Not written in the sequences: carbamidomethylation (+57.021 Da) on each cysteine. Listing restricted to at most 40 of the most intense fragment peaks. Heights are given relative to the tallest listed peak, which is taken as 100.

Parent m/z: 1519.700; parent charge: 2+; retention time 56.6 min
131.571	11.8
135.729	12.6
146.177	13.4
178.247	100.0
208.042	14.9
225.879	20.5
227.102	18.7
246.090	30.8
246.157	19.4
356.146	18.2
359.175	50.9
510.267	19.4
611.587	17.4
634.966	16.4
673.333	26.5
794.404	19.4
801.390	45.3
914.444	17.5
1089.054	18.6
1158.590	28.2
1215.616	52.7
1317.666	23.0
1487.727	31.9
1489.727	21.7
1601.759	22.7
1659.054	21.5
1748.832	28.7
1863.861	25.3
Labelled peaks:
227.102	internal PE
246.090	b2
246.157	y2
356.146	internal PEE
359.175	b3
510.267	y4
673.333	y5
801.390	y6
1158.590	y9
1215.616	y10
1487.727	y13
1601.759	y14
1748.832	y15
1863.861	y16
Sequence: NMLFNPEESIDFNGNTGPFIQYTYAR [90%]
Modifications: none
Chemical formula: C137H196N34O43S
Bond coverage: 12 of 25
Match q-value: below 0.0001
Order taken from the database: N1-M2, F4-I10, G14-T16, P18-I20, T23-Y24, A25-R26

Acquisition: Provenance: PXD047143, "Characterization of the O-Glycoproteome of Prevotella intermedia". The sample was sourced from Prevotella intermedia ATCC 25611 = DSM 20706. The sample: strain: ATCC 25611. enzyme=trypsin. Mass spectrometer used: Orbitrap Fusion Lumos.